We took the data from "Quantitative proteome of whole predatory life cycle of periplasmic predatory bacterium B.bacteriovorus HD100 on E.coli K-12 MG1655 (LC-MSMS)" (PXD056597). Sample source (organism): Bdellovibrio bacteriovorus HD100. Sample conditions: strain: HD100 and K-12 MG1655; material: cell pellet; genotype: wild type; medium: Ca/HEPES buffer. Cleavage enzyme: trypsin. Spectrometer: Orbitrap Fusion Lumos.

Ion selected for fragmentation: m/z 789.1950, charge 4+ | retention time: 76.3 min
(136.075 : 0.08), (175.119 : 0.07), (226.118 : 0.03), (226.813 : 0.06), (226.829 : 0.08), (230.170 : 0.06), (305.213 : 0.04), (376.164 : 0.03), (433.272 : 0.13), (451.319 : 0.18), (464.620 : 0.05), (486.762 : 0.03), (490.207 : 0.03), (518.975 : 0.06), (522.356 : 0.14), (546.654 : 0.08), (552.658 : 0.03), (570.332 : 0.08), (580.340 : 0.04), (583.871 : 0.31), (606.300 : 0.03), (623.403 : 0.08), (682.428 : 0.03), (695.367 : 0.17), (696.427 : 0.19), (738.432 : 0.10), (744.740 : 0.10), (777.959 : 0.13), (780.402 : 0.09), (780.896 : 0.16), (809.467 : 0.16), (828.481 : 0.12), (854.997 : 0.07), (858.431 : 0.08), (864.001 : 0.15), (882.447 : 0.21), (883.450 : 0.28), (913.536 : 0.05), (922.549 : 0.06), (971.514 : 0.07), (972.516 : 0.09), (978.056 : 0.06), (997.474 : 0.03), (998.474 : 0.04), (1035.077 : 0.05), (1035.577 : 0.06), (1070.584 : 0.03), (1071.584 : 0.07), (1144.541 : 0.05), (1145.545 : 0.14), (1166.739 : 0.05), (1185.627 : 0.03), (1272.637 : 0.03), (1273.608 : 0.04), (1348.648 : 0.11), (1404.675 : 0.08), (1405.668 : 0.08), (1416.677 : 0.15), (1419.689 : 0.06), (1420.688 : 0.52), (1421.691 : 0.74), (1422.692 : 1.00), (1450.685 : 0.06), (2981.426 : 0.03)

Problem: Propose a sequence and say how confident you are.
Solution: {"[+304.2071]-K[+304.2071]ITSQPQYTAVENYIADTAK[+304.2071]": "firm"}

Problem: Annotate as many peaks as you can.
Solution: 451.319 = y1, 522.356 = y2, 623.403 = y3, 738.432 = y4, 809.467 = y5, 922.549 = y6, 1166.739 = b5, 583.871 = b5^2, 696.427 = b7^2, 777.959 = b8^2, 828.481 = b9^2, 864.001 = b10^2, 913.536 = b11^2, 978.056 = b12^2, 1035.077 = b13^2, 854.997 = b10-18^2, 136.075 = Y immonium, 305.213 = intact tag, 1035.577 = b13^2 iso1
Probable second peptide in the scan: [+304.2071]-QFDYLVNSMR (2+, m/z 788.91): 175.119 = y1, 580.340 = b2, 606.300 = y5, 695.367 = b3, 858.431 = b4, 882.447 = y7, 971.514 = b5, 997.474 = y8, 1070.584 = b6, 1144.541 = y9